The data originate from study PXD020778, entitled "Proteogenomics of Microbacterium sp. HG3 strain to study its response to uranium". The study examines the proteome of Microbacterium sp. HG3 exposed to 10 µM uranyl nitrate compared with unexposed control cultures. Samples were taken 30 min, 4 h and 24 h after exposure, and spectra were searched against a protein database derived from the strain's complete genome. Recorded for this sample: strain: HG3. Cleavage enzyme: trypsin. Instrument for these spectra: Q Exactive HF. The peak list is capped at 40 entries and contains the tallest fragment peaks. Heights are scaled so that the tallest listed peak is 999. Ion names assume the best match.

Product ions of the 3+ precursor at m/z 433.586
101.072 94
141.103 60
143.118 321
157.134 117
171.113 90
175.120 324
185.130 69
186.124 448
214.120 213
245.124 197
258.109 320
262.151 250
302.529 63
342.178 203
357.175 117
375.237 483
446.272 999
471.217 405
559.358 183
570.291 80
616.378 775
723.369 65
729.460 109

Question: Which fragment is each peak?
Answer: y1 +R = 175.12; y2 +S = 262.15; y3 +L = 375.24; y4 +A = 446.27; y5 +L = 559.36; y6 +G = 616.38; y7 +I = 729.46; b2 +NV = 214.12; b3 +Q = 342.18; b4 +E = 471.22; b5 +V = 570.29; y2-NH3 = 245.12; b7-NH3 = 723.37; a2 = 186.12; int(IG-CO) = 143.12; int(LA-CO) = 157.13; int(IG) = 171.11; int(LA) = 185.13; int(QE) = 258.11; int(VQE) = 357.18; imm(Q) = 101.07

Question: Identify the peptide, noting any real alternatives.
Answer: NVQEVIGLALSR [99%]